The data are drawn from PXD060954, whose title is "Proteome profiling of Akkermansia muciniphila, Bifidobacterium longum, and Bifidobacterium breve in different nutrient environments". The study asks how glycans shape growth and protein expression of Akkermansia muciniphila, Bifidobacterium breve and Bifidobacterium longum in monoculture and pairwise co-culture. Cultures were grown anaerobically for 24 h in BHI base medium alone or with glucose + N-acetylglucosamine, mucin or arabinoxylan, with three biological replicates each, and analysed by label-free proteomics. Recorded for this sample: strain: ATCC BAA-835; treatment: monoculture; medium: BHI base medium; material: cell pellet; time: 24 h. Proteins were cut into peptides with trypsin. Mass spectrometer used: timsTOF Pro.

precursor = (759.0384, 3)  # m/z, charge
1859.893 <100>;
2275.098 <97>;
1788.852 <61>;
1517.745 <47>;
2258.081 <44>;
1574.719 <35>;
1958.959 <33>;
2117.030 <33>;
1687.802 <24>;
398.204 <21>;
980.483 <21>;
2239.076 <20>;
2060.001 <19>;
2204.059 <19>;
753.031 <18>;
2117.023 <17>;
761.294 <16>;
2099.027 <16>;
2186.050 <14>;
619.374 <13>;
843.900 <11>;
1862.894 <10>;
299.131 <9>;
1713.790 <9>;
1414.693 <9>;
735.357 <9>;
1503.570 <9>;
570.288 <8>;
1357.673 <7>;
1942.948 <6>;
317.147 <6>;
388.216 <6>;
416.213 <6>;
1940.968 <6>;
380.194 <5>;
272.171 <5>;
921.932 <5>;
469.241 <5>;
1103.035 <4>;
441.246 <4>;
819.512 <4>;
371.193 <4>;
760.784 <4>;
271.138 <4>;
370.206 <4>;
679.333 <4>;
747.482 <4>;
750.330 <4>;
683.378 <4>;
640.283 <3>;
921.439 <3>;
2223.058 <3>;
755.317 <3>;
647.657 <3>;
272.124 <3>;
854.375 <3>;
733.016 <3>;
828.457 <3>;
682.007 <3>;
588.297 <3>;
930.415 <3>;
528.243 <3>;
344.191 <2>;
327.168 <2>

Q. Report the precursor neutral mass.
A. 2274.093 Da, which is the difference m/z − 1.00728 multiplied by 3.

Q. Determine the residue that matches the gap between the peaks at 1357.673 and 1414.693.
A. The peaks are 57.020 apart, matching glycine (G) with residue mass 57.021.

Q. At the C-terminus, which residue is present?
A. Lysine, written K.

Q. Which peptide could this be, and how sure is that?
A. ASGTVATIC[+57.0215]GHDGDDAKPYLVK (confidence 0.99)

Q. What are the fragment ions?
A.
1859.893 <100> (y17);
2275.098 <97> (parent);
1788.852 <61> (y16);
1517.745 <47> (unknown);
2258.081 <44> (unknown);
1574.719 <35> (y14);
1958.959 <33> (y18);
2117.030 <33> (y20);
1687.802 <24> (y15);
398.204 <21> (b5-H2O);
980.483 <21> (unknown);
2239.076 <20> (unknown);
2060.001 <19> (y19);
2204.059 <19> (y21);
753.031 <18> (parent-H2O^3+);
2117.023 <17> (unknown);
761.294 <16> (unknown);
2099.027 <16> (y20-H2O);
2186.050 <14> (y21-H2O);
619.374 <13> (y5);
843.900 <11> (unknown);
1862.894 <10> (unknown);
299.131 <9> (b4-H2O);
1713.790 <9> (unknown);
1414.693 <9> (y13);
735.357 <9> (y21^3+);
1503.570 <9> (unknown);
570.288 <8> (b7-H2O);
1357.673 <7> (y12);
1942.948 <6> (unknown);
317.147 <6> (b4);
388.216 <6> (a5);
416.213 <6> (b5);
1940.968 <6> (y18-H2O);
380.194 <5> (unknown);
272.171 <5> (unknown);
921.932 <5> (y17-NH3^2+);
469.241 <5> (b6-H2O);
1103.035 <4> (unknown);
441.246 <4> (unknown);
819.512 <4> (unknown);
371.193 <4> (unknown);
760.784 <4> (unknown);
271.138 <4> (unknown);
370.206 <4> (unknown);
679.333 <4> (y12^2+);
747.482 <4> (y6);
750.330 <4> (unknown);
683.378 <4> (b8-H2O);
640.283 <3> (unknown);
921.439 <3> (y17-H2O^2+);
2223.058 <3> (unknown);
755.317 <3> (unknown);
647.657 <3> (unknown);
272.124 <3> (unknown);
854.375 <3> (unknown);
733.016 <3> (unknown);
828.457 <3> (unknown);
682.007 <3> (unknown);
588.297 <3> (b7);
930.415 <3> (unknown);
528.243 <3> (b11^2+);
344.191 <2> (unknown);
327.168 <2> (unknown)